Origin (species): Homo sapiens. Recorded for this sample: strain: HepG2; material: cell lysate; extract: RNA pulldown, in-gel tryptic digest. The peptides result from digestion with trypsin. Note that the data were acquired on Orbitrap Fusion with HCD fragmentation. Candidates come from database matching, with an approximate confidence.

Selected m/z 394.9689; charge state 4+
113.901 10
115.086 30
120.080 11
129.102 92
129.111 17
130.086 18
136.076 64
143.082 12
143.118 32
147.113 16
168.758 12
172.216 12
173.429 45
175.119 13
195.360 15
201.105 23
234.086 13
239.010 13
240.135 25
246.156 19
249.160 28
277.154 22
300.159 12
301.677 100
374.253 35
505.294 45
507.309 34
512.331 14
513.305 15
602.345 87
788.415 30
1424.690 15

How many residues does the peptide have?
It has 14 residues.

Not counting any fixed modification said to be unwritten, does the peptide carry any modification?
Negative.

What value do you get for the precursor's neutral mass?
With 1.00728 as the proton mass, (m/z − 1.00728) × 4 = 1575.846 Da.

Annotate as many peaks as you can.
y1 (175.119); y2 (246.156); y3 (374.253); y4 (505.294); y5 (602.345); y5^2 (301.677); y7 (788.415); b2 (143.082); b5 (513.305); a2 (115.086); int(LY-CO) (249.160); int(LY) (277.154); int(LAD) (300.159); imm(Y) (136.076)

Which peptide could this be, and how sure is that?
- AAEKLYLADPMKAR - near certain, 99%

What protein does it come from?
Signal recognition particle 9 kDa protein (SRP9, P49458), residues 13 to 26.

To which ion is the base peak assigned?
At m/z 301.677 the ion is y5^2, which denotes the last 5 residues (PMKAR), charge 2+.